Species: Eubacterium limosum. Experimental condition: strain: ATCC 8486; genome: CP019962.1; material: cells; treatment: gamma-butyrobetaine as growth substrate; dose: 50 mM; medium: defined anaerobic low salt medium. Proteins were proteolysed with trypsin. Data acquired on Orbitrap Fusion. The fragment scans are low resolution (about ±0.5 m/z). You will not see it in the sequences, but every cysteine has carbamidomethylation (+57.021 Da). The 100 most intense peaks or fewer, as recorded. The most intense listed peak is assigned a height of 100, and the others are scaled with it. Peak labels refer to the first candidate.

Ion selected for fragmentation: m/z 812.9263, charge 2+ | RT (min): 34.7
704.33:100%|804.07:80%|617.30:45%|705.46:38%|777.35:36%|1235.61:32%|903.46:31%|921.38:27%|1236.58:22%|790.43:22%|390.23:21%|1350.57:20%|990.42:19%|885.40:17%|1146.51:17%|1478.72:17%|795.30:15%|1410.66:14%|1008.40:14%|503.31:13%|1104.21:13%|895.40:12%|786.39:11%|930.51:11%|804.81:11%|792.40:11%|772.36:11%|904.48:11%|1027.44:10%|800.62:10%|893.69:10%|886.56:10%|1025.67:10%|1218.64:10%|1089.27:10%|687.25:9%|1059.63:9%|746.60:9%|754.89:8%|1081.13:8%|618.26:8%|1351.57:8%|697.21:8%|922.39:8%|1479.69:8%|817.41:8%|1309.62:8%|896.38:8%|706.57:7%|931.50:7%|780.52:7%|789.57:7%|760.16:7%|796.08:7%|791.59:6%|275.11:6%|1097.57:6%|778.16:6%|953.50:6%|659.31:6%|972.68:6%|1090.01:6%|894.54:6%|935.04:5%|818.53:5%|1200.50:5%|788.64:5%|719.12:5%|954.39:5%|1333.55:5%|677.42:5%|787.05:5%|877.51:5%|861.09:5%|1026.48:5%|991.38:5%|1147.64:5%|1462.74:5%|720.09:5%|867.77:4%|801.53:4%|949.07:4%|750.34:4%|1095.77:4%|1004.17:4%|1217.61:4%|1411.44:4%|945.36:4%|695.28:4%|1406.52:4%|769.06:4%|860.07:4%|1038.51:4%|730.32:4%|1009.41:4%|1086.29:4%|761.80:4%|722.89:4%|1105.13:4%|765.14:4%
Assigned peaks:
275.11: y2
390.23: y3
503.31: y4
617.30: y5
704.33: y6
817.41: y7
930.51: y8
1059.63: y9
1146.51: y10
1309.62: y11
1410.66: y12
695.28: b6
921.38: b8
1008.40: b9
1235.61: b11
1350.57: b12
1478.72: b13
687.25: y6-NH3
677.42: b6-H2O
790.43: b7-H2O
903.46: b8-H2O
990.42: b9-H2O
1217.61: b11-H2O
1218.64: b11-NH3
1333.55: b12-NH3
804.07: parent-H2O++
618.26: y5 iso1
705.46: y6 iso1
791.59: b7-H2O iso1
818.53: y7 iso1
904.48: b8-H2O iso1
922.39: b8 iso1
931.50: y8 iso1
991.38: b9-H2O iso1
1009.41: b9 iso1
1147.64: y10 iso1
1236.58: b11 iso1
1351.57: b12 iso1
1479.69: b13 iso1
Peptide matches: {"TLTYSELLSNLDQK": 0.99}
Elemental formula: C71H117N17O26; Precursor mass error: +1.5 ppm; Bond coverage: 12 of 13; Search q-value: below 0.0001; Protein: ATP-dependent zinc metalloprotease FtsH (ftsH, A0AAC9QTL7); Position in protein: 34-47; Precursor neutral mass: 1623.838 Da